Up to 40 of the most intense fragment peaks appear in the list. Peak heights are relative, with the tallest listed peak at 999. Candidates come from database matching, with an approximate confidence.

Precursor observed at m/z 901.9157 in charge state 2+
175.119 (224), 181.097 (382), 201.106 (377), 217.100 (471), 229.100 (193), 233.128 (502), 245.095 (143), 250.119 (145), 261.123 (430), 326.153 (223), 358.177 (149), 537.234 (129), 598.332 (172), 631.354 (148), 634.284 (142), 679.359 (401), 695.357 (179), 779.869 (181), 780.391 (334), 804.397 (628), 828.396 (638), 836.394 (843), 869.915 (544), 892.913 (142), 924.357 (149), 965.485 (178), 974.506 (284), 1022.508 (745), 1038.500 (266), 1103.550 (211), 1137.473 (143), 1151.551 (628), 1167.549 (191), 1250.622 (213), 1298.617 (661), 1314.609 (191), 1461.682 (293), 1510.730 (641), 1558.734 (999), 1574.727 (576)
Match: M(ox)PPYFEGGQTPLYMR (confidence 99%)
Monoisotopic mass: 1801.8168 Da | Error: +0.0 ppm | Explained intensity: 57% | Bond coverage: 9 of 14 | Protein match: Large ribosomal subunit protein uL15 (rplO, O67561) | Organism: Aquifex aeolicus | Observed mass: 1801.817 Da | Order taken from the database: G8-T10, P11-M14
Explained peaks:
| m/z | ion |
|---|---|
| 175.119 | y1 |
| 181.097 | b2-CH4SO |
| 217.100 | a2 |
| 233.128 | int PY-CO |
| 245.095 | b2 |
| 261.123 | int PY |
| 358.177 | int PPY |
| 537.234 | int PYFE |
| 634.284 | int PPYFE |
| 679.359 | y5 |
| 779.869 | y13^2 |
| 828.396 | y14^2 |
| 869.915 | prec-CH4SO^2 |
| 892.913 | prec-H2O^2 |
| 965.485 | y8 |
| 1022.508 | y9 |
| 1151.551 | y10 |
| 1298.617 | y11 |
| 1461.682 | y12 |
| 1558.734 | y13 |

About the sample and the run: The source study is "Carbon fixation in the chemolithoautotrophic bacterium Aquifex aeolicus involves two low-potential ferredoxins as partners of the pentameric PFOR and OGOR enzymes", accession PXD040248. Species of origin: Aquifex aeolicus. The sample: strain: VF5; material: cells; medium: SME mineral medium with thiosulfate under H2/CO2; time: late exponential phase; extract: total protein extract (5% SDS), S-Trap digestion. Enzymatic digestion was performed using trypsin. Spectra from Q Exactive, fragmentation method HCD.